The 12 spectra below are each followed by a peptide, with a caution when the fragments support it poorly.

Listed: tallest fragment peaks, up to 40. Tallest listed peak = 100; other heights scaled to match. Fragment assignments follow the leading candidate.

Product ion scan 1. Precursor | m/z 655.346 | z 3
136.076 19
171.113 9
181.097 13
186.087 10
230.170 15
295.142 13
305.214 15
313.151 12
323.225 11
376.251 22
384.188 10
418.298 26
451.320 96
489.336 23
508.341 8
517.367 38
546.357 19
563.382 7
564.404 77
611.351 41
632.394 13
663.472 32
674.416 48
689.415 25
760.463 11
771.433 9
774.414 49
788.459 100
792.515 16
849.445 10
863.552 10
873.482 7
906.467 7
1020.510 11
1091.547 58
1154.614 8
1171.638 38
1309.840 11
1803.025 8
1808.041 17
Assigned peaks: 451.320 -> y1+, 611.351 -> y2+, 774.414 -> y3+, 873.482 -> y4+, 418.298 -> b1+, 517.367 -> b2+, 632.394 -> b3+, 689.415 -> b4+, 849.445 -> b5+, 906.467 -> b6+, 1020.510 -> b7+, 1091.547 -> b8+, 171.113 -> internal AV, 186.087 -> internal NA, 136.076 -> imm(Y), 305.214 -> cleaved tag
Suggested sequence: (+304.21)-LVN(+0.98)GC(+57.02)GNAVYC(+57.02)K(+304.21), 99%
Formula: C72[13C]14H140N18[15N]4O25S2
Theoretical neutral mass: 1963.0152 Da
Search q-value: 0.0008
Protein: Catalase (CAT, A0A9F2WGG4)
Position in protein: 222-233

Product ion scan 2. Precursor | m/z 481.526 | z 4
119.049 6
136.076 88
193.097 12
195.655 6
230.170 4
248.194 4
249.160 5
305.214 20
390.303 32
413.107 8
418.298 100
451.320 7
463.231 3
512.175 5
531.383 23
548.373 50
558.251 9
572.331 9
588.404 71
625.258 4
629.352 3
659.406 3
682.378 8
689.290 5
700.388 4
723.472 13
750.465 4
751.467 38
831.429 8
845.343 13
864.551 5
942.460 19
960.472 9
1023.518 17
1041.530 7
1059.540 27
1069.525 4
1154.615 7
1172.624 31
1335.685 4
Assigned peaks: no assignments
Suggested sequence: unidentified

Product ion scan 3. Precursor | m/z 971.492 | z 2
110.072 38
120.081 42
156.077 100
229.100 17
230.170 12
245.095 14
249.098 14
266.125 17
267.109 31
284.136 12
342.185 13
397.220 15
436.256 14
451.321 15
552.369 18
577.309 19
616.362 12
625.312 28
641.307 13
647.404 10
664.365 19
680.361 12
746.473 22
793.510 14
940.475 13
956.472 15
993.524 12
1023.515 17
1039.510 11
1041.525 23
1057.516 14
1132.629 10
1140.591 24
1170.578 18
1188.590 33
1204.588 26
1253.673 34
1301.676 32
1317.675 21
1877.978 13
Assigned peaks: 156.077 -> y1+, 284.136 -> y2+, 397.220 -> y3+, 641.307 -> y5+, 436.256 -> b1+, 664.365 -> b3+, 940.475 -> b5+, 1041.525 -> b6+, 1188.590 -> b7+, 1301.676 -> b8+, 266.125 -> y2-H2O+, 267.109 -> y2-NH3+, 577.309 -> y5-CH4SO+, 1023.515 -> b6-H2O+, 1170.578 -> b7-H2O+, 245.095 -> internal PM(+15.99), 110.072 -> imm(H), 120.081 -> imm(F)
Suggested sequence: (+304.21)-MLDFETFLPM(+15.99)LQH, 70%; (+304.21)-MLDFETFLP(+15.99)MLQH, 25%
Protein: Calglandulin (MYL4, A0A9F2NPL7)
Position in protein: 106-118

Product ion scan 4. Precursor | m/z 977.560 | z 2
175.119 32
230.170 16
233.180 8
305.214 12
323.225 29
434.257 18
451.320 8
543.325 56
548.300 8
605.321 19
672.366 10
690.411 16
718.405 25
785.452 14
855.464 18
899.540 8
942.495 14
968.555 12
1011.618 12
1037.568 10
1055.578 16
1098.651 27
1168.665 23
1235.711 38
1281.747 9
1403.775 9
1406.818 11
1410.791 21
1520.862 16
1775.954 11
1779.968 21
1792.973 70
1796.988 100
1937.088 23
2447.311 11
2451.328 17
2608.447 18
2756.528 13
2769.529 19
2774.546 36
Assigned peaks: 175.119 -> y1+, 543.325 -> y5+, 672.366 -> y6+, 785.452 -> y7+, 1011.618 -> y9+, 1098.651 -> y10+, 1235.711 -> y11+, 434.257 -> b1+, 548.300 -> b2+, 605.321 -> b3+, 718.405 -> b4+, 855.464 -> b5+, 942.495 -> b6+, 1055.578 -> b7+, 1168.665 -> b8+, 1281.747 -> b9+, 1410.791 -> b10+, 1037.568 -> b7-H2O+, 690.411 -> a4+, 305.214 -> cleaved tag
Suggested sequence: (+304.21)-ENGIHSLIIEPVTAR via the M+1 peak, 99%
Formula: C80[13C]7H146N22[15N]2O26
Theoretical neutral mass: 1952.1016 Da
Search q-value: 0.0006
Protein: Palladin (PALLD, A0A9F2WBI8)
Position in protein: 498-512

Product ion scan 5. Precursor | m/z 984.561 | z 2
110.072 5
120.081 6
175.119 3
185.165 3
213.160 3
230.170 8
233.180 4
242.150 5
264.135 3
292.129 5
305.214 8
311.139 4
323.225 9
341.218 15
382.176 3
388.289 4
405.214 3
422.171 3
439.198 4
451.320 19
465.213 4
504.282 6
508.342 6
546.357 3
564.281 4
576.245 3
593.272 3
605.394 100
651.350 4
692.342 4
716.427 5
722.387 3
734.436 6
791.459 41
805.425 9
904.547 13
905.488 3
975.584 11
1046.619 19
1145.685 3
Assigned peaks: 451.320 -> y1+, 508.342 -> y2+, 605.394 -> y3+, 734.436 -> y4+, 791.459 -> y5+, 904.547 -> y6+, 975.584 -> y7+, 1046.619 -> y8+, 1145.685 -> y9+, 213.160 -> b2+, 341.218 -> b3+, 504.282 -> b4+, 651.350 -> b5+, 722.387 -> b6+, 716.427 -> y4-H2O+, 805.425 -> b7-H2O+, 185.165 -> a2+, 242.150 -> internal IQ, 264.135 -> internal QY-CO, 292.129 -> internal QY, 311.139 -> internal YF, 382.176 -> internal YFA, 405.214 -> internal IQY, 439.198 -> internal QYF, 120.081 -> imm(F), 305.214 -> cleaved tag
Suggested sequence: VIQYFATVAAIGEPGK(+304.21), 99%
Formula: C86[13C]7H147N19[15N]2O25
Theoretical neutral mass: 1967.1053 Da
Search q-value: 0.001
Protein: Myosin heavy chain, cardiac muscle isoform isoform X3 (LOC103050634, A0A9F2QWV4)
Position in protein: 278-293

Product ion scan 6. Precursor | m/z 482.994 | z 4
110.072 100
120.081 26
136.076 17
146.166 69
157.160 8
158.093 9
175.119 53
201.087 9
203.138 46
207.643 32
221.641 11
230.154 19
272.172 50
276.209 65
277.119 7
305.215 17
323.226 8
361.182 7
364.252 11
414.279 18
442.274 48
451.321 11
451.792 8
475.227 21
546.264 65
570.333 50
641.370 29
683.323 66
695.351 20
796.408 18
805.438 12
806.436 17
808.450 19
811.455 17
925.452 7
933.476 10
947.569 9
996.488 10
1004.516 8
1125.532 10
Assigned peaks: no assignments
Suggested sequence: none found

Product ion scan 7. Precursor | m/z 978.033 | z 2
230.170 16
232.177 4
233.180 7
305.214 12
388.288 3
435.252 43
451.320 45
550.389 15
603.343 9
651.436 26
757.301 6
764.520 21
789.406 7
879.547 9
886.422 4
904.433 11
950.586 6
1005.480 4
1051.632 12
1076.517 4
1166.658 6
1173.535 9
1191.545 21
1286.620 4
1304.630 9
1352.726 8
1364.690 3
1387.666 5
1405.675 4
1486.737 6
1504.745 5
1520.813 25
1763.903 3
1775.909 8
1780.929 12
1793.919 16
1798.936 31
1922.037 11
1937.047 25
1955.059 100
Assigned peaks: no assignments
Suggested sequence: no reliable match

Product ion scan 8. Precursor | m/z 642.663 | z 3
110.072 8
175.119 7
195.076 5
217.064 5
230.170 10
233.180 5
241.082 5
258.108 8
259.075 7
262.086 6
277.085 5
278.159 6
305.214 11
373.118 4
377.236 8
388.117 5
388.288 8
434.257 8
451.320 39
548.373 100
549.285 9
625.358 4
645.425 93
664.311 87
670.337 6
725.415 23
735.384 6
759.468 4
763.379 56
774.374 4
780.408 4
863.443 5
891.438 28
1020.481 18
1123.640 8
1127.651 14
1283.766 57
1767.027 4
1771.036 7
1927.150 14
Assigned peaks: 451.320 -> y1+, 548.373 -> y2+, 645.425 -> y3+, 759.468 -> y4+, 434.257 -> b1+, 549.285 -> b2+, 664.311 -> b3+, 763.379 -> b4+, 891.438 -> b5+, 1020.481 -> b6+, 735.384 -> a4+, 863.443 -> a5+, 258.108 -> internal QQ(+0.98), 262.086 -> internal M(+15.99)N, 277.085 -> internal Q(+0.98)M(+15.99), 305.214 -> cleaved tag
Suggested sequence: (+304.21)-EDDVQQ(+0.98)M(+15.99)NPPK(+304.21), 98%
Formula: C69[13C]14H134N16[15N]4O29S
Theoretical neutral mass: 1924.9697 Da
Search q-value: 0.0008
Protein: Myosin heavy chain, cardiac muscle isoform isoform X3 (LOC103050634, A0A9F2QWV4)
Position in protein: 160-170

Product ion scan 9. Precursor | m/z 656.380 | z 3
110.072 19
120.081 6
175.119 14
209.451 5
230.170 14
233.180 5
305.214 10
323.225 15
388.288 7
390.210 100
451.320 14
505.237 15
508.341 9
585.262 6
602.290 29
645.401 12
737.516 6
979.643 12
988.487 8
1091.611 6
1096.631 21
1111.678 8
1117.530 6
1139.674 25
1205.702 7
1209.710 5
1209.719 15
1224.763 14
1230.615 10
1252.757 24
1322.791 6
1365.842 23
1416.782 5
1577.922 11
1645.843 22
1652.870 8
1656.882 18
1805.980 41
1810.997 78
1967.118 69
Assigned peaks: 175.119 -> y1+, 390.210 -> y4+, 505.237 -> y5+, 602.290 -> y6+, 988.487 -> y9+, 1117.530 -> y10+, 1230.615 -> y11+, 737.516 -> b1+, 979.643 -> b3+, 1139.674 -> b4+, 1252.757 -> b5+, 1365.842 -> b6+, 1577.922 -> b8+, 585.262 -> y6-NH3+, 1111.678 -> a4+, 1224.763 -> a5+, 1967.118 -> precursor+, 305.214 -> cleaved tag
Suggested sequence: (+304.21)-K(+304.21)LEC(+57.02)ILPN(+0.98)GTGR, 99%
Formula: C73[13C]14H149N19[15N]4O25S
Theoretical neutral mass: 1966.1167 Da
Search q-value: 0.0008
Protein: Nidogen-2 (NID2, A0A9F2WB29)
Position in protein: 1299-1310

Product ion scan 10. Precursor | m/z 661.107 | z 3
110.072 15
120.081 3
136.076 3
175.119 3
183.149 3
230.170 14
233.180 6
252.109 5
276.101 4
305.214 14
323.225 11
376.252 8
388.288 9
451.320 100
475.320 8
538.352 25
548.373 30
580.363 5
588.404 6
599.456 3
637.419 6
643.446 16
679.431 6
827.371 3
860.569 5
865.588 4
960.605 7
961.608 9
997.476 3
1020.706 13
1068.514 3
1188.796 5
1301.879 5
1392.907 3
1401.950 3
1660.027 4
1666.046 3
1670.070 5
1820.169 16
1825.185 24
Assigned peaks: 451.320 -> y1+, 580.363 -> y2+, 679.431 -> y3+, 960.605 -> y6+, 1392.907 -> y7+, 376.252 -> b1+, 475.320 -> b2+, 588.404 -> b3+, 1020.706 -> b4+, 1188.796 -> b6+, 1301.879 -> b7+, 643.446 -> internal IK(+304.21)P, 305.214 -> cleaved tag, 961.608 -> y6+ iso1
Suggested sequence: (+304.21)-AVIK(+304.21)PAIVEK(+304.21) via the M+1 peak, 99%
Formula: C74[13C]21H165N15[15N]6O22
Theoretical neutral mass: 1979.2965 Da
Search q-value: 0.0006
Protein: Leucine zipper protein 1 (LUZP1, A0A9F2QXV3)
Position in protein: 787-796

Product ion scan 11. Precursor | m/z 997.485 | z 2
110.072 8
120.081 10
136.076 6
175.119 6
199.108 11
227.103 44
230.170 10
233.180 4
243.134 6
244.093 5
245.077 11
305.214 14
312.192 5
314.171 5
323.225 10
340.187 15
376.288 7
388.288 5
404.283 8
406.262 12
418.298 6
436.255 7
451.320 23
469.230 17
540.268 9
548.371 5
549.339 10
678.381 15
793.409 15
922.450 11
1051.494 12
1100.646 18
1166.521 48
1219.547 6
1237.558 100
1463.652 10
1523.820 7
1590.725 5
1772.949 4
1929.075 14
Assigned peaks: 436.255 -> b1+, 549.339 -> b2+, 678.381 -> b3+, 793.409 -> b4+, 922.450 -> b5+, 1051.494 -> b6+, 1166.521 -> b7+, 1237.558 -> b8+, 1463.652 -> b10+, 1219.547 -> b8-H2O+, 199.108 -> internal PE-CO, 227.103 -> internal PE, 243.134 -> internal LE, 245.077 -> internal ED, 314.171 -> internal IEA, 340.187 -> internal PEI, 469.230 -> internal PEIE, 540.268 -> internal PEIEA, 305.214 -> cleaved tag
Suggested sequence: (+304.21)-MLEDEEDAPEIEAVV via the M+1 peak, 99%
Formula: C79[13C]7H138N16[15N]2O33S
Theoretical neutral mass: 1991.9570 Da
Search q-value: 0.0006
Protein: BRISC and BRCA1-A complex member 1 (BABAM1, A0A9F2RAW0)
Position in protein: 211-225

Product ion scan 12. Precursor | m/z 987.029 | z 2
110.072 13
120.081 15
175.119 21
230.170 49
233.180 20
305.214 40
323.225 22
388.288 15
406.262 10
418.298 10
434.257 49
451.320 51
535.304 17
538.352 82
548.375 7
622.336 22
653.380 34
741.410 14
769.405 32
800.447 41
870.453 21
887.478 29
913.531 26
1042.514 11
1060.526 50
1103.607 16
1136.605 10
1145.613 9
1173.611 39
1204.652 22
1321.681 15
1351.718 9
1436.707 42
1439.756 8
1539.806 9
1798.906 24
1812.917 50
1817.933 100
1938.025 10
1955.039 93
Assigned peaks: 451.320 -> y1+, 538.352 -> y2+, 653.380 -> y3+, 800.447 -> y4+, 913.531 -> y5+, 1103.607 -> y6+, 1204.652 -> y7+, 1351.718 -> y8+, 1539.806 -> y10+, 434.257 -> b1+, 535.304 -> b2+, 622.336 -> b3+, 769.405 -> b4+, 870.453 -> b5+, 1060.526 -> b6+, 1173.611 -> b7+, 1042.514 -> b6-H2O+, 406.262 -> a1+, 741.410 -> a4+, 1145.613 -> a7+, 120.081 -> imm(F), 305.214 -> cleaved tag
Suggested sequence: (+304.21)-ETSFTW(+3.99)LFDSK(+304.21), 90%
Formula: C79[13C]14H139N15[15N]4O27
Theoretical neutral mass: 1972.0439 Da
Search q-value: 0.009
Protein: Myomesin-3 (MYOM3, A0A9F2N3M7)
Position in protein: 1131-1141

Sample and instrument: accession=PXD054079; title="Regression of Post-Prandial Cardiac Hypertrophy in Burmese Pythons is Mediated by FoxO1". The sample was obtained from Python bivittatus. The proteins underwent trypsin digestion. These spectra were measured on Q Exactive HF-X. Where isotope peaks gave a fragment's charge, it was converted to its singly charged m/z.